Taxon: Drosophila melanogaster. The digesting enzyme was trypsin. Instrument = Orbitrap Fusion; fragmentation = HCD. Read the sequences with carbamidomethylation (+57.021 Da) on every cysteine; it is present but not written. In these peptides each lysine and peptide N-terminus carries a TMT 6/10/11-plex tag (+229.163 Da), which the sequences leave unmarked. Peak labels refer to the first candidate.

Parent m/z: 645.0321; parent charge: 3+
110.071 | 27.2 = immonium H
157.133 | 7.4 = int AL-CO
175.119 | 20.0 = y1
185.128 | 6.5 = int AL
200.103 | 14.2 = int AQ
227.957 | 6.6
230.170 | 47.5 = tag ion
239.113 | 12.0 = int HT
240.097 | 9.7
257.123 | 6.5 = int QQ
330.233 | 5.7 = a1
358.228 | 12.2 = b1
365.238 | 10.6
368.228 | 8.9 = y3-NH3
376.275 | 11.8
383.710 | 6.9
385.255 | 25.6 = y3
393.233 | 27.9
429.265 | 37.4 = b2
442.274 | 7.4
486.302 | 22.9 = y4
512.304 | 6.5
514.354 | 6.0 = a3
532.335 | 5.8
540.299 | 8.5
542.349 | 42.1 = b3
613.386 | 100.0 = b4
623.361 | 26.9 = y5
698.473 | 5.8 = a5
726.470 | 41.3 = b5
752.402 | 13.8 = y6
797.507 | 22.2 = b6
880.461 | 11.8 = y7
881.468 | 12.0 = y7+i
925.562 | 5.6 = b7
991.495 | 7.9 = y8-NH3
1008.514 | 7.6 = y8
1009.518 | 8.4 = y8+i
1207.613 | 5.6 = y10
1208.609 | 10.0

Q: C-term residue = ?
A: R, arginine.

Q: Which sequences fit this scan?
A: QALALAQQQEHTPLR
Estimated confidence: firm
Other possibilities: none found